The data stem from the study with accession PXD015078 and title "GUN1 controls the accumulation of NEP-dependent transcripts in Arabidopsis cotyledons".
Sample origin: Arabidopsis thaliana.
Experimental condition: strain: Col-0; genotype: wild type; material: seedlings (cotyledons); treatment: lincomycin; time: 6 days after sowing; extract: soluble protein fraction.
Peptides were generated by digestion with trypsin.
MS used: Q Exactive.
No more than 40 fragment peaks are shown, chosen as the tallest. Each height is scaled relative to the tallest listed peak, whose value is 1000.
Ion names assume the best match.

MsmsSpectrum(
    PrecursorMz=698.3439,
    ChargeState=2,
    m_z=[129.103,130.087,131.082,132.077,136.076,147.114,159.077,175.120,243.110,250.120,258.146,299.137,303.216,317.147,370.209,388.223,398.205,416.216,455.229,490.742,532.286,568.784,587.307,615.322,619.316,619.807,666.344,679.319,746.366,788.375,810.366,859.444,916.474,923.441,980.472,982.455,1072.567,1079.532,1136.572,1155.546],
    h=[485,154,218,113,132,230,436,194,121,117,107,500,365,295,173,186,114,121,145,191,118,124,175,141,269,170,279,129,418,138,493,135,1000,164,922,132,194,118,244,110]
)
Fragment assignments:
129.103,y1-H2O
130.087,y1-NH3
131.082,a2
147.114,y1
159.077,b2
258.146,int. TGV
299.137,b4-H2O
303.216,y2
317.147,b4
388.223,a5
398.205,b5-H2O
416.216,b5
455.229,b6-H2O
490.742,y8^2
532.286,y4
568.784,y10^2
587.307,y11-CH4SO^2
615.322,y5-CH4SO
619.316,y11^2
666.344,parent-CH4SO^2
679.319,y5
746.366,y6-CH4SO
810.366,y6
859.444,y7-CH4SO
916.474,y8-CH4SO
923.441,y7
980.472,y8
1072.567,y10-CH4SO
1079.532,y9
1136.572,y10
What it could be: {"SATGVGIMM(+15.99)NDRK": "high, 95%"}
Error: +6.2 ppm
Share of listed intensity explained: 86%
Bond coverage: 10 of 12
Neutral mass: 1394.673 Da
Residues the ladder does not order: S1-A2, N10-D11